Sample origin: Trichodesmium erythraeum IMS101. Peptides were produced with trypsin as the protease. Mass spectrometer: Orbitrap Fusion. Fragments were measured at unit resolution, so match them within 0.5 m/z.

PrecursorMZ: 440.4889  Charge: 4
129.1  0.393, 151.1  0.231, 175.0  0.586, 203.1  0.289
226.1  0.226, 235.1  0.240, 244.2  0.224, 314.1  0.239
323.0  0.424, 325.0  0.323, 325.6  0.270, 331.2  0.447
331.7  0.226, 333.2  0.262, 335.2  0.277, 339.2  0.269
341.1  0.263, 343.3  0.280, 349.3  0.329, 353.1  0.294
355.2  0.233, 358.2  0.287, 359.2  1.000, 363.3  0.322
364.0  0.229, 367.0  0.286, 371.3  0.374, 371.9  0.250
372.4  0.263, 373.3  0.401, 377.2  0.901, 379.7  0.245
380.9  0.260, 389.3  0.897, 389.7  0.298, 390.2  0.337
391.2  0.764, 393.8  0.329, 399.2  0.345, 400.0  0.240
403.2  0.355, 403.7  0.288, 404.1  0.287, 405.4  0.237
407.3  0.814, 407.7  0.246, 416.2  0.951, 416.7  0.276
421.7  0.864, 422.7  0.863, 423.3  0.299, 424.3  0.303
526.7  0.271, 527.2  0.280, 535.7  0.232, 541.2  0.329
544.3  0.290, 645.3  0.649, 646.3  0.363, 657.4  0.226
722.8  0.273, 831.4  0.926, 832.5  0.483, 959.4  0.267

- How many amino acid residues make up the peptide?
  Peptide length = 15 residues.

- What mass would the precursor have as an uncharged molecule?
  1757.926 Da, found by subtracting 1.00728 from the m/z and multiplying the difference by 4.

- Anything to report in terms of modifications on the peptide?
  No.

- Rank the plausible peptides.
  ISDDKLQQGETQLKR [near certain, 99%]

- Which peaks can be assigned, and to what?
  175.0 y1 +R, 416.2 y3 +LK, 645.3 y5 +TQ, 831.4 y7 +GE, 416.7 y7++, 959.4 y8 +Q, 363.3 y9+++ +Q, 722.8 y12++ +DKL, 527.2 y4-NH3, 541.2 b5-H2O, 544.3 y4 or y9++, 646.3 y5 M+1, 832.5 y7 M+1

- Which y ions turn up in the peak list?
  y1, y3, y5, y7, y8, y9 and y12.